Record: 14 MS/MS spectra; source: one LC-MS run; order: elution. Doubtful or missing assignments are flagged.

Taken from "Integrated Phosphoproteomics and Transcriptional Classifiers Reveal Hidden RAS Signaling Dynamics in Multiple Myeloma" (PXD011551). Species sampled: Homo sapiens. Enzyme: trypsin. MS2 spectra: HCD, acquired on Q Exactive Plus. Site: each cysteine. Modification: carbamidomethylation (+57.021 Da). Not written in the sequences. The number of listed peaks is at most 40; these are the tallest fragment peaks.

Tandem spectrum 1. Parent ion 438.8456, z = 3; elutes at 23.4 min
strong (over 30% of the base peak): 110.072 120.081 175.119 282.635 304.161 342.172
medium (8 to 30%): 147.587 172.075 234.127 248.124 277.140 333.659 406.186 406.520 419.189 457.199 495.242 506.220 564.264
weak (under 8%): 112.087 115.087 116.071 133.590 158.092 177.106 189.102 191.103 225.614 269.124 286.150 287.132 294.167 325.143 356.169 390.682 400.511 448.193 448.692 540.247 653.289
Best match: HRSNS(+79.97)FSDER [0.98]
Chemical formula: C49H76N19O22P | Share of listed intensity explained: 73%
Annotated peaks:
304.16 y2
110.07 imm(H)
175.12 y1
282.64 b5-H3PO4^2+
120.08 imm(F)
506.22 y4
564.26 b5-H3PO4
248.12 b4^2+
495.24 b4
419.19 y3
457.20 b8-H3PO4^2+
406.52 precursor-H3PO4^3+ 13C
277.14 b2-NH3
406.19 precursor-H3PO4^3+
147.59 b2^2+
294.17 b2
286.15 y2-H2O
112.09 imm(R-NH3)
158.09 y1-NH3
356.17 b6-H3PO4^2+
540.25 y9-H3PO4^2+
287.13 y2-NH3
653.29 y5
191.10 b3^2+

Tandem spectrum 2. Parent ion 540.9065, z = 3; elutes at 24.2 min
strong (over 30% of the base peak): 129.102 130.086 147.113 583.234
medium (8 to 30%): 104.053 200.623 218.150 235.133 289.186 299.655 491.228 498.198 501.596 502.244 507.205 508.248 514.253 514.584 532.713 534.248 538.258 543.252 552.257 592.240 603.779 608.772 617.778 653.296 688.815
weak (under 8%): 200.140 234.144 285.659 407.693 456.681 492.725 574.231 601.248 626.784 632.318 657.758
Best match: RSRS(+79.97)ESETSTMAAK [0.80]; else RS(+79.97)RSESETSTMAAK [0.15]
The peaks do not settle the modification site.
Annotated peaks under the best match:
129.10 y1-H2O
147.11 y1
130.09 y1-NH3
218.15 y2
617.78 b11-H3PO4^2+
552.26 b10-H3PO4^2+
592.24 b10-H2O^2+
104.05 imm(M)
653.30 b12-H3PO4^2+
508.25 precursor-H3PO4^3+
235.13 b4-H3PO4^2+
498.20 b8-H2O^2+
507.21 b8^2+
688.82 b13-H3PO4^2+
299.66 b5-H3PO4^2+
200.62 b3^2+
289.19 y3
601.25 b10^2+
407.69 b7-H3PO4^2+
200.14 y2-H2O
657.76 b11-H2O^2+
456.68 b7^2+

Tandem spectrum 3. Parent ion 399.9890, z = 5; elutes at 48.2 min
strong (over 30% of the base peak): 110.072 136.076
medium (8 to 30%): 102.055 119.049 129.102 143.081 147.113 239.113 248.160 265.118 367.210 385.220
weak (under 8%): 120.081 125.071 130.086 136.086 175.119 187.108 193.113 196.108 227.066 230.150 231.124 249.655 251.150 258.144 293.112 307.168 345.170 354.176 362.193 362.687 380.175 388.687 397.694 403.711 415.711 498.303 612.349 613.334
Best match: TSS(+79.97)KHKEDVYENLHTK [0.35]; else TS(+79.97)SKHKEDVYENLHTK [0.30]; else TSSKHKEDVY(+79.97)ENLHTK [0.15]; else T(+79.97)SSKHKEDVYENLHTK [0.10]
The peaks do not settle the modification site.
Annotated peaks under the best match:
136.08 imm(Y)
110.07 imm(H)
129.10 y1-H2O
239.11 internal HT
248.16 y2
385.22 y3
102.06 imm(E)
367.21 y3-H2O
265.12 internal YE-CO
147.11 y1
130.09 y1-NH3
362.19 y6-H2O^2+
251.15 internal LH
362.69 y6-NH3^2+
498.30 y4
293.11 internal YE
193.11 y3^2+
612.35 y5
249.66 y4^2+
230.15 y2-H2O
258.14 internal KE

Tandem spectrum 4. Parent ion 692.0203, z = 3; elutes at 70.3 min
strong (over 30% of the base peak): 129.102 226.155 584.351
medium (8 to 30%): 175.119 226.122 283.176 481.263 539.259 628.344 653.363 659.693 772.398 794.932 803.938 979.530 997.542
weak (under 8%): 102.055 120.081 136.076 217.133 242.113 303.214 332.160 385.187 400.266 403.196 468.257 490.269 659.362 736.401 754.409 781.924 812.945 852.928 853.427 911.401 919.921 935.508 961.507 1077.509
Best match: SGPKPFSAPKPQTS(+79.97)PSPKR [0.95]
Chemical formula: C89H145N26O29P | Share of listed intensity explained: 45%
Annotated peaks:
584.35 y5
772.40 b8
175.12 y1
803.94 y15-H3PO4^2+
979.53 b10-H2O
997.54 b10
659.69 precursor-H3PO4^3+ 13C
539.26 y9^2+
283.18 internal GPK
628.34 internal PKPFSA
400.27 y3
853.43 y15^2+ 13C
659.36 precursor-H3PO4^3+
490.27 b10-H2O^2+
1077.51 y9
332.16 internal PFS
242.11 b3
852.93 y15^2+
303.21 y2
403.20 internal PFSA
120.08 imm(F)

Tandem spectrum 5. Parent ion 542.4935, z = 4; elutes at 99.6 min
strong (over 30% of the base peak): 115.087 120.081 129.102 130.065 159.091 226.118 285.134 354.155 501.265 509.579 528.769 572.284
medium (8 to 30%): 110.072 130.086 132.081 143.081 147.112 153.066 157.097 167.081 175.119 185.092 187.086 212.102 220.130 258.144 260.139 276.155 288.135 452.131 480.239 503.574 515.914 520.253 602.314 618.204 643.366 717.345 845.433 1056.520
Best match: FHS(+79.97)PSTTWSPNKDTPQEK [0.98]
Chemical formula: C92H136N25O34P | Share of listed intensity explained: 72%
Annotated peaks:
159.09 imm(W)
285.13 b2
129.10 y1-H2O
120.08 imm(F)
501.27 y4
528.77 y9^2+
572.28 y10^2+
354.16 b3-H3PO4
226.12 internal PQ
110.07 imm(H)
147.11 y1
602.31 y5
130.09 y1-NH3
258.14 y2-H2O
618.20 b5-H2O
157.10 internal PS-CO
452.13 b3
212.10 internal PN
717.35 y6
288.14 internal TW
276.16 y2
185.09 internal PS
845.43 y7
167.08 internal PS-H2O
520.25 y9-NH3^2+
1056.52 y9
260.14 internal TW-CO
480.24 y8^2+

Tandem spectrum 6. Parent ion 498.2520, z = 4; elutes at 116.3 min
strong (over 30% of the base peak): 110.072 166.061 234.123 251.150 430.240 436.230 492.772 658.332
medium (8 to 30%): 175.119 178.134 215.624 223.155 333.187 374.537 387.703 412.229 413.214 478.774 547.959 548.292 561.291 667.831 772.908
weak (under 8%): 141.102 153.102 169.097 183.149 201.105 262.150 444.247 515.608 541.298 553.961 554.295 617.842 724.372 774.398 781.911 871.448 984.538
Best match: LHPPLNHS(+79.97)RSIPMPASR [0.55]; else LHPPLNHSRS(+79.97)IPMPASR [0.40]
The peaks do not settle the modification site.
Annotated peaks under the best match:
251.15 b2
430.24 y4
110.07 imm(H)
658.33 y6
223.16 a2
215.62 y4^2+
175.12 y1
772.91 y14-H3PO4^2+
333.19 y3
412.23 y4-H2O
413.21 y4-NH3
141.10 internal PA-CO
262.15 y2
617.84 b11-H3PO4^2+
169.10 internal PA

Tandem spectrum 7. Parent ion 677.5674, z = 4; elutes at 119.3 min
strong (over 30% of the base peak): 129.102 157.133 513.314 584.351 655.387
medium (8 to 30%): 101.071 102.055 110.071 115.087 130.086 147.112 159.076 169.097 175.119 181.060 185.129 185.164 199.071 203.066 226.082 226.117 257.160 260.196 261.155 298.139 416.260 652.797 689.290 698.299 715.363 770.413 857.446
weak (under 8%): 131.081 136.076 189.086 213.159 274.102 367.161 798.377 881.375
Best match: LVKS(+79.97)VSESHTSCPAESASDAAPLQR [0.25]; else LVKSVS(+79.97)ESHTSCPAESASDAAPLQR [0.20]; else LVKSVSES(+79.97)HTSCPAESASDAAPLQR [0.15]; else LVKSVSESHTS(+79.97)CPAESASDAAPLQR [0.15]; else another sequence or form [0.25]
The peaks do not settle the modification site.
Annotated peaks under the best match:
513.31 y4
584.35 y5
655.39 y6
698.30 b12^2+
257.16 y4^2+
175.12 y1
857.45 y8
102.06 imm(E)
770.41 y7
689.29 b12-H2O^2+
185.16 a2
159.08 internal SA
110.07 imm(H)
169.10 internal PA
298.14 internal PAE
203.07 internal SD
101.07 imm(Q)
416.26 y3
881.38 b16-H2O^2+
274.10 internal ASD
131.08 internal SA-CO
189.09 internal TS
213.16 b2

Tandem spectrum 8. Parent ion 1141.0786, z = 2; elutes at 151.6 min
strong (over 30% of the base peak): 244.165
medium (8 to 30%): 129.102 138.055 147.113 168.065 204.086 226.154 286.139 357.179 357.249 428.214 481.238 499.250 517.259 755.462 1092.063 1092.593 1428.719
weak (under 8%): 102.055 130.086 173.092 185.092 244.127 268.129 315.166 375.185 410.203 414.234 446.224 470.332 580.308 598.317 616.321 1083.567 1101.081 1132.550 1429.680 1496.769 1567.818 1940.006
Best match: TTTAAAVASTGPSSRS(+79.97)PSTLLPK [0.55]; else TTTAAAVASTGPSS(+79.97)RSPSTLLPK [0.10]; else TTTAAAVASTGPS(+79.97)SRSPSTLLPK [0.10]; else TTTAAAVAS(+79.97)TGPSSRSPSTLLPK [0.05]; else another sequence or form [0.20]
The peaks do not settle the modification site.
Annotated peaks under the best match:
244.17 y2
129.10 y1-H2O
226.15 y2-H2O
147.11 y1
499.25 b6-H2O
357.25 y3
755.46 y7
517.26 b6
428.21 b5-H2O
357.18 b4-H2O
1428.72 b16-H3PO4
286.14 b3-H2O
598.32 b7-H2O
130.09 y1-NH3
446.22 b5
470.33 y4
173.09 internal TA
375.19 b4
185.09 b2-H2O
315.17 internal TAAA
616.32 b7
1132.55 precursor-NH3^2+
244.13 internal TAA
1940.01 b21-H3PO4

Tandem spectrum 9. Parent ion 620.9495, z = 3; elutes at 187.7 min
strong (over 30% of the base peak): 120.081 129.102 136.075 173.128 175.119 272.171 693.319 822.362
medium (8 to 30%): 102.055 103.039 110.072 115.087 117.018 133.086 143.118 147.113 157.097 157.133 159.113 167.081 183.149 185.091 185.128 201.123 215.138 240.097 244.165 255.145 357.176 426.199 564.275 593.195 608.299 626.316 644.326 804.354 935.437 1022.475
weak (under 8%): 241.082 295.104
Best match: TVSSSS(+79.97)LPSLEEYEPR [0.45]; else TVS(+79.97)SSSLPSLEEYEPR [0.20]; else TVSS(+79.97)SSLPSLEEYEPR [0.20]; else TVSSS(+79.97)SLPSLEEYEPR [0.10]
The peaks do not settle the modification site.
Annotated peaks under the best match:
272.17 y2
173.13 a2
693.32 y5
822.36 y6
175.12 y1
136.08 imm(Y)
255.15 y2-NH3
564.28 y4
201.12 b2
167.08 internal PS-H2O
185.09 internal PS
102.06 imm(E)
1022.48 y8
935.44 y7
644.33 b7-H3PO4
157.10 internal PS-CO
357.18 b4-H2O
608.30 y10-NH3^2+
804.35 y6-H2O

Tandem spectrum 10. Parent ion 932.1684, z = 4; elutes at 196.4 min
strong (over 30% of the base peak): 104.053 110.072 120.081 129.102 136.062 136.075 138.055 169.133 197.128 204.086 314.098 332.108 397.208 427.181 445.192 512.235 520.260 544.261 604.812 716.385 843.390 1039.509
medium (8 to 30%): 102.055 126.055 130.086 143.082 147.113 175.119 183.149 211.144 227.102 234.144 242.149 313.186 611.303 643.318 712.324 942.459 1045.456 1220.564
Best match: SES(+79.97)PFRETEPLVS(+79.97)PHQDKLMSMPVMTVDYSK [0.55]; else S(+79.97)ESPFRETEPLVS(+79.97)PHQDKLMSMPVMTVDYSK [0.25]; else SESPFRET(+79.97)EPLVS(+79.97)PHQDKLMSMPVMTVDYSK [0.10]; else another sequence or form [0.10]
The peaks do not settle the modification site.
Annotated peaks under the best match:
1039.51 y9
129.10 y1-H2O
843.39 y7
520.26 y9^2+
136.08 imm(Y)
397.21 y3
110.07 imm(H)
104.05 imm(M)
120.08 imm(F)
512.24 y4
147.11 y1
942.46 y8
102.06 imm(E)
1045.46 b9-H3PO4
234.14 y2
611.30 y5
130.09 y1-NH3

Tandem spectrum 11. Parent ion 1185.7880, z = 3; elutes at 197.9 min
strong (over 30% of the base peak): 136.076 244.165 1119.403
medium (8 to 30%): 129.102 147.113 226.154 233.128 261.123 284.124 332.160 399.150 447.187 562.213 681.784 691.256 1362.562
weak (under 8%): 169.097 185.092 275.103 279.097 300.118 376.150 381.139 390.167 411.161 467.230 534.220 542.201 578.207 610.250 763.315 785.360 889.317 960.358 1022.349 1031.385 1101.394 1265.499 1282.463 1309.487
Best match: (+42.01)-SYPADDYES(+79.97)EAAYDPYAYPSDYDMHTGDPK [0.40]; else (+42.01)-SYPADDYESEAAY(+79.97)DPYAYPSDYDMHTGDPK [0.15]; else (+42.01)-SYPADDY(+79.97)ESEAAYDPYAYPSDYDMHTGDPK [0.15]; else (+42.01)-SYPADDYESEAAYDPY(+79.97)AYPSDYDMHTGDPK [0.15]
The peaks do not settle the modification site.
Annotated peaks under the best match:
244.17 y2
136.08 imm(Y)
399.15 internal PADD
233.13 internal YP-CO
332.16 internal YPA
261.12 internal YP
129.10 y1-H2O
284.12 internal PAD
1362.56 y12
681.78 y12^2+
226.15 y2-H2O
147.11 y1
691.26 b6
562.21 internal PADDY
447.19 internal YPAD
376.15 internal YDP
275.10 b2-H2O
785.36 y7
411.16 internal HTGD
185.09 internal PS
300.12 internal PSD
763.32 y13^2+
169.10 internal PA
279.10 internal DY
578.21 internal PSDYD
390.17 b3
1265.50 y11

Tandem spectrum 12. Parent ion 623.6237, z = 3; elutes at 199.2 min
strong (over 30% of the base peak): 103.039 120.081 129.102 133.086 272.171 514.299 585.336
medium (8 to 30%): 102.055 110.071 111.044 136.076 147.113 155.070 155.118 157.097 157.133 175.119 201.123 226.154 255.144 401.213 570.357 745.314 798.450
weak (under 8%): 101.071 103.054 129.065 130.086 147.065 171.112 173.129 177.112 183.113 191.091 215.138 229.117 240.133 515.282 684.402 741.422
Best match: SLSCLS(+79.97)DLDGGVALEPR [0.50]; else SLS(+79.97)CLSDLDGGVALEPR [0.40]; else S(+79.97)LSCLSDLDGGVALEPR [0.05]
The peaks do not settle the modification site.
Annotated peaks under the best match:
272.17 y2
585.34 y5
129.10 internal GV-CO
514.30 y4
255.14 y2-NH3
201.12 b2
175.12 y1
798.45 y8
102.06 imm(E)
401.21 y3
745.31 b7-H3PO4
157.10 internal GV
183.11 b2-H2O
173.13 a2
229.12 internal DL
684.40 y6
171.11 internal VA
741.42 y7

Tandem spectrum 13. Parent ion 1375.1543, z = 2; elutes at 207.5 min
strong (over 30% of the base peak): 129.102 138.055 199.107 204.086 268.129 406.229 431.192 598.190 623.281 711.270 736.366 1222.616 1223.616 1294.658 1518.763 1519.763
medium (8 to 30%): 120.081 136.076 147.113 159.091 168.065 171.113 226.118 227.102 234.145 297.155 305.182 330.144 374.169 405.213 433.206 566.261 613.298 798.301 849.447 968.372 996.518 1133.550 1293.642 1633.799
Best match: TPS(+79.97)YSISSTLNPQAPEFILGCTASK [0.75]; else T(+79.97)PSYSISSTLNPQAPEFILGCTASK [0.05]; else TPSYS(+79.97)ISSTLNPQAPEFILGCTASK [0.05]; else another sequence or form [0.15]
The peaks do not settle the modification site.
Annotated peaks under the best match:
623.28 y6
1519.76 y14 13C
1223.62 y11 13C
1222.62 y11
736.37 y7
1518.76 y14
598.19 b5-H2O
268.13 b3-H3PO4
199.11 b2
431.19 b4-H3PO4
129.10 y1-H2O
406.23 y4
711.27 b6-H2O
849.45 y8
234.15 y2
374.17 internal PEF
226.12 internal PQ
1293.64 y12
305.18 y3
297.16 internal PQA
171.11 a2
798.30 b7-H2O
227.10 internal PE
566.26 y5
136.08 imm(Y)
996.52 y9
147.11 y1
1133.55 b11-H3PO4
120.08 imm(F)

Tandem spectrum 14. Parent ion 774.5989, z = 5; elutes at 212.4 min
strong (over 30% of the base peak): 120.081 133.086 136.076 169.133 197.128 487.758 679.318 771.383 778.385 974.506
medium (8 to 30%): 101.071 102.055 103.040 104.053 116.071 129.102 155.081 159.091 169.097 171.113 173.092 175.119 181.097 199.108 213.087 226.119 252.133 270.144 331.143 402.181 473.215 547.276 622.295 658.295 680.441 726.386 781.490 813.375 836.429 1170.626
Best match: AMQAAGQIPATALLPTMTPDGLAVT(+79.97)PTPVPVVGSQMTR [0.40]; else AMQAAGQIPAT(+79.97)ALLPTMTPDGLAVTPTPVPVVGSQMTR [0.30]; else AMQAAGQIPATALLPTMTPDGLAVTPT(+79.97)PVPVVGSQMTR [0.15]; else another sequence or form [0.15]
The peaks do not settle the modification site.
Annotated peaks under the best match:
974.51 y9
778.39 y7
679.32 y6
487.76 y9^2+
771.38 b8
101.07 imm(Q)
252.13 internal PAT-H2O
175.12 y1
1170.63 y11
331.14 b3
402.18 b4
473.22 b5
104.05 imm(M)
658.30 b7
726.39 y14-H3PO4^2+
622.30 y5
270.14 internal PAT